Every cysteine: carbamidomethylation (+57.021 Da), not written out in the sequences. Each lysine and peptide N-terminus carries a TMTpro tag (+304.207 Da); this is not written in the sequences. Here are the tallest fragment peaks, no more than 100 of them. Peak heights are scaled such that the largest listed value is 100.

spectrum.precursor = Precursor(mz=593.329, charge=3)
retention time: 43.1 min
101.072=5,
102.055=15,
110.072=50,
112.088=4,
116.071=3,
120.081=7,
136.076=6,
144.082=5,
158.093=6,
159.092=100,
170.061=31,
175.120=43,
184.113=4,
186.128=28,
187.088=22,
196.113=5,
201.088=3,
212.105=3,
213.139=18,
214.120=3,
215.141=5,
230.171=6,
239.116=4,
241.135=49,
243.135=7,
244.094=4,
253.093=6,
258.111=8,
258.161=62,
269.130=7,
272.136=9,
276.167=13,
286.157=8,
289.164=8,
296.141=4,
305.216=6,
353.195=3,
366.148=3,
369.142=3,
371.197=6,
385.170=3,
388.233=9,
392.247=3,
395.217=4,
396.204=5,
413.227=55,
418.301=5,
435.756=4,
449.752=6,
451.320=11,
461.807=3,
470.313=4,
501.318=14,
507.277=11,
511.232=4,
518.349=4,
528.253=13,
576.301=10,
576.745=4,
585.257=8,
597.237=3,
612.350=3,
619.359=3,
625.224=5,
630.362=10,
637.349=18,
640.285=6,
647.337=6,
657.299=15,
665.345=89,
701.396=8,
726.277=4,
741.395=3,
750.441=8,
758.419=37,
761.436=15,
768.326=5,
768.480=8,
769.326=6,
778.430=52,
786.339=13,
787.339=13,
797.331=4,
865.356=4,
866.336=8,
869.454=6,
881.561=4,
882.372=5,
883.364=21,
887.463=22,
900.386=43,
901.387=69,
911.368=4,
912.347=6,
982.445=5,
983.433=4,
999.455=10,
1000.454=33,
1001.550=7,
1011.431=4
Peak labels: y1 175.120 | y2 289.164 | y3 388.233 | y4 501.318 | y5 630.362 | y6 701.396 | y7 758.419 | y8 887.463 | b1 392.247 | b2 507.277 | b4 665.345 | b5 778.430 | y1-NH3 158.093 | y2-NH3 272.136 | y5-H2O 612.350 | y7-NH3 741.395 | y7-NH3++ 371.197 | y8-H2O 869.454 | b3-H2O 576.301 | b4-H2O 647.337 | a4 637.349 | internal EGA 258.111 | imm E 102.055 | imm R-NH3 112.088 | cleaved tag 305.216
Call: SDSALLEGAELVNR
Assignment confidence: 0.99
Could also be: n/a
PTMs: only the fixed ones
Elemental formula: C69[13C]7H129N19[15N]2O27
Explained intensity: 30%
Protein match: Huntingtin (Htt, P42859)
Location: 2091-2104
Order not shown by the fragments: S3-A4

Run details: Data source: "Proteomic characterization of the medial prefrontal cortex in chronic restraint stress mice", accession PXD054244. Organism(s): Mus musculus. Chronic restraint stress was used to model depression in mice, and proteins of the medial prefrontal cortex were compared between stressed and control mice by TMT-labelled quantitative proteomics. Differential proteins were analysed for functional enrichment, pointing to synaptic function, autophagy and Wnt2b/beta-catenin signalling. Sample conditions: material: medial prefrontal cortex. For digestion, trypsin was used. Spectrometer: Orbitrap Fusion Lumos.